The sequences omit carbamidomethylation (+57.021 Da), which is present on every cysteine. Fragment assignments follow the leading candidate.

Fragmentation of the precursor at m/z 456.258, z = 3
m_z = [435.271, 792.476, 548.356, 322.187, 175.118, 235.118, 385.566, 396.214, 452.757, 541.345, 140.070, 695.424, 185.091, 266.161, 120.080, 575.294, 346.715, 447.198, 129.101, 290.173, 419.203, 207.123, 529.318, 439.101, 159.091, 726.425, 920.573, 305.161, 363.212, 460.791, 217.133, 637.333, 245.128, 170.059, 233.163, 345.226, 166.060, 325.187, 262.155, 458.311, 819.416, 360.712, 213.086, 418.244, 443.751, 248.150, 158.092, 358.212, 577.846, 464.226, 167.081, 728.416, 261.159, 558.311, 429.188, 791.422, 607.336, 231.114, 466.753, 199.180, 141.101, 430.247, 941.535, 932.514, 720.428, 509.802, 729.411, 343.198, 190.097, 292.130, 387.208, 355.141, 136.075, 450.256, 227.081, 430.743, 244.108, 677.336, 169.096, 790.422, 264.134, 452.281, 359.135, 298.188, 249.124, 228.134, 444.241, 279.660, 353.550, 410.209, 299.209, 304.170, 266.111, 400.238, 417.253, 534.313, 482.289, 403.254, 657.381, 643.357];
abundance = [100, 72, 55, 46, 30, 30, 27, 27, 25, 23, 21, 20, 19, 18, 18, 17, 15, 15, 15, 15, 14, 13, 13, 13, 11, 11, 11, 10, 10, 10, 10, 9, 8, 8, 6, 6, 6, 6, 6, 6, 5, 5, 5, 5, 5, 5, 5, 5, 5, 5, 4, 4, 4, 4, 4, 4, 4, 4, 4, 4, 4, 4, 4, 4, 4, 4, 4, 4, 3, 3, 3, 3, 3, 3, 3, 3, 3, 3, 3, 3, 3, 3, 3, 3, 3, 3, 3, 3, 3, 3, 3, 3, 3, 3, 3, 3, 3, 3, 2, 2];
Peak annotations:
175.118,y1
322.187,y2
435.271,y3
548.356,y4
695.424,y5
792.476,y6
920.573,y7
460.791,y7^2
529.318,y8^2
577.846,y9^2
385.566,y9^3
213.086,b2
447.198,b4
575.294,b5
819.416,b7
410.209,b7^2
466.753,b8^2
158.092,y1-NH3
305.161,y2-NH3
418.244,y3-NH3
452.281,y7-NH3^2
292.130,b3-H2O
429.188,b4-H2O
185.091,a2
419.203,a4
791.422,a7
450.256,prec-H2O^3
207.123,PH-CO internal
217.133,PF-CO internal
233.163,FL-CO internal
235.118,PH internal
245.128,PF internal
261.159,FL internal
266.161,HK internal
358.212,PFL internal
363.212,PHK internal
607.336,PHKPF internal
120.080,F immonium
Call: [Gln->pyro-Glu]-QTPHKPFLLFR, 0.99
Chemical formula: C67H99N17O14
Monoisotopic mass: 1365.7557 Da
Explained intensity: 63%
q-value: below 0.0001
Organism: Homo sapiens
Residues the ladder does not order: Q1-T2

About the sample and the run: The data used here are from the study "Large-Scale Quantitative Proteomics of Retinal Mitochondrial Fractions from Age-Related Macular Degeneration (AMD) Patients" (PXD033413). In terms of species, the sample is from Homo sapiens. The sample: material: retinal pigment epithelium, organelle-enriched fraction; clinical group: early AMD (Minnesota Grading System stage 2). The peptides come from proteins digested with trypsin. Run on Orbitrap Fusion Lumos.